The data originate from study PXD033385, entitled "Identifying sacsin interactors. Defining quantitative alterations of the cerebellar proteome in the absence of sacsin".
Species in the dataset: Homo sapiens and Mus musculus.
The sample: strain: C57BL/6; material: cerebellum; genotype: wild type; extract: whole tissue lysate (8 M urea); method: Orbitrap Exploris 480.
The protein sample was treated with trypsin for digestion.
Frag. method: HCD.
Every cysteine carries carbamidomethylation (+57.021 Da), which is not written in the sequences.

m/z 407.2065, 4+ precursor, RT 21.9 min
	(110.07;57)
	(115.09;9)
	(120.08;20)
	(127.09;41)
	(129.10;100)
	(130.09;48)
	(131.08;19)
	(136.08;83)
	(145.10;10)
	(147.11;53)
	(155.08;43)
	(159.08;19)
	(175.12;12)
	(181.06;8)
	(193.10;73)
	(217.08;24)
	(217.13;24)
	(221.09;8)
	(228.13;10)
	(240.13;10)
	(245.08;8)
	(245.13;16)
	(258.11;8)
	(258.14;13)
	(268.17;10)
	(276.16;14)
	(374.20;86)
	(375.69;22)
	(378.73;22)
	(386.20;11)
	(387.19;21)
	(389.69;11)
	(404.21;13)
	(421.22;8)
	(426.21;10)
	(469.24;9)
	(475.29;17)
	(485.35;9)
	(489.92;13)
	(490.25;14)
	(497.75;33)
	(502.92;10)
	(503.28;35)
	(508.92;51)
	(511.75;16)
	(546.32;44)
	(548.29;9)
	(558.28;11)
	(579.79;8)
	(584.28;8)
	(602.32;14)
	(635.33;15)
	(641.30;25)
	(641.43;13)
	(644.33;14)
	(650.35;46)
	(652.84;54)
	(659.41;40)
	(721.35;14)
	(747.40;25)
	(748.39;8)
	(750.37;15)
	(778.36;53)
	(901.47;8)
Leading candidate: TGYTYRHPFVQEK
Assignment confidence: very high, 99%
Competing matches: none found
Calculated monoisotopic mass: 1624.7998 Da; Cleavages seen: 10 of 12; Observed mass: 1624.797 Da
Assigned peaks:
147.11	y1
276.16	y2
404.21	y3
503.28	y4
650.35	y5
747.40	y6
374.20	y6²⁺
602.32	y9²⁺
652.84	y10²⁺
489.92	y11³⁺
508.92	y12³⁺
159.08	b2
129.10	y1-H2O
130.09	y1-NH3
258.14	y2-H2O
386.20	y3-H2O
387.19	y3-NH3
644.33	y10-NH3²⁺
131.08	a2
193.10	int GY-CO
217.13	int PF-CO
221.09	int GY
228.13	int VQ
245.13	int PF
258.11	int QE
421.22	int TYR
558.28	int TYRH
584.28	int YTYR
110.07	imm. H
120.08	imm. F
136.08	imm. Y
490.25	y11³⁺ 13C